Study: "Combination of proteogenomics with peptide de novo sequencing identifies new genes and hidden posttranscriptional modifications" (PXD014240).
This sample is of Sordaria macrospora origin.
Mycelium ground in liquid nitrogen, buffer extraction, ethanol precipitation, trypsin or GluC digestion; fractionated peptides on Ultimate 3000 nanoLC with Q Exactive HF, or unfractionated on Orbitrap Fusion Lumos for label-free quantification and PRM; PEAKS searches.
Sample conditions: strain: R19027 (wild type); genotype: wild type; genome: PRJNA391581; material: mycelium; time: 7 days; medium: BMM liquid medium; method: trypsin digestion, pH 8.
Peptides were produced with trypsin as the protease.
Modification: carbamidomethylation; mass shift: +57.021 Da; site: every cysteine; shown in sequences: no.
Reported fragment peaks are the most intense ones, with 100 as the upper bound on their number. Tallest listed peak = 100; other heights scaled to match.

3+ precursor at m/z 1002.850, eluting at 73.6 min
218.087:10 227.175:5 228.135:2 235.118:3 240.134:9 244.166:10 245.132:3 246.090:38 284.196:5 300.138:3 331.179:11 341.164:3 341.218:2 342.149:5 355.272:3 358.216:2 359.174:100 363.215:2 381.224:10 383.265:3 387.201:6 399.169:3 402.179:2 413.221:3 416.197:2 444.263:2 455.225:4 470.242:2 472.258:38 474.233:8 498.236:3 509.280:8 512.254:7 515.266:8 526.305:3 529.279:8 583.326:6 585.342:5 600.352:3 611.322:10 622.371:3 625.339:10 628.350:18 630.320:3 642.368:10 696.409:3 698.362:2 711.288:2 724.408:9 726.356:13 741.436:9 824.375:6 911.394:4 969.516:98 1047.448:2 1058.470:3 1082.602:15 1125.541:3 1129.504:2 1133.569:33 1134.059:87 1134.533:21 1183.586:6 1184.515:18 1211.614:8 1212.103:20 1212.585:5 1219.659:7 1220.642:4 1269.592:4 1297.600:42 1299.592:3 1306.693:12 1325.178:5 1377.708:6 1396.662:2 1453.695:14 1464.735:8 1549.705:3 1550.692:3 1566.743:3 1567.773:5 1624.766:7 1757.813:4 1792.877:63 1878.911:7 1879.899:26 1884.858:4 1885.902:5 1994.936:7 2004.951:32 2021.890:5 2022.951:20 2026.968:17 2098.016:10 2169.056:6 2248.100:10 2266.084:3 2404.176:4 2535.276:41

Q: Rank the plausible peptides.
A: NMLIIGVPAAFSPACSASHIPSYIQHPK
Probability correct: 99%

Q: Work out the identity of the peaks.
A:
* 359.174 = b3
* 969.516 = y8
* 1792.877 = y16
* 2535.276 = y24
* 472.258 = b4
* 246.090 = b2
* 1133.569 = y21^2
* 1879.899 = y17
* 2026.968 = y18
* 1082.602 = y9
* 726.356 = internal PSYIQH
* 1306.693 = y11
* 331.179 = a3
* 2248.100 = y21-18
* 381.224 = y3
* 244.166 = y2
* 642.368 = b6
* 2098.016 = y19
* 625.339 = b6-17
* 724.408 = b7-17
* 741.436 = b7
* 240.134 = internal PAA
* 474.233 = internal PAAFS
* 1211.614 = y23^2
* 509.280 = y4
* 1464.735 = y13
* 1624.766 = y14
* 1219.659 = y10
* 1377.708 = y12
* 2169.056 = y20
* 387.201 = internal PAAF
* 585.342 = b5
* 342.149 = b3-17
* 284.196 = internal IIG
* 227.175 = internal LI
* 2404.176 = y23-18
* 455.225 = b4-17
* 622.371 = y5
* 2266.084 = y21
* 383.265 = internal IIGV
* 235.118 = internal HP
* 245.132 = internal ML
* 341.164 = b3-18
* 363.215 = y3-18
* 358.216 = internal MLI
* 444.263 = a4

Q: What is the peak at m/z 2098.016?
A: That peak, m/z 2098.016, is y19: the last 19 residues (AFSPACSASHIPSYIQHPK), charge 1+.

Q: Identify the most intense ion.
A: Assignment for m/z 359.174: b3, i.e. the first 3 residues (NML), charge 1+.

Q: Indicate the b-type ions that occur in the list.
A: b2, b3, b4, b5, b6 and b7.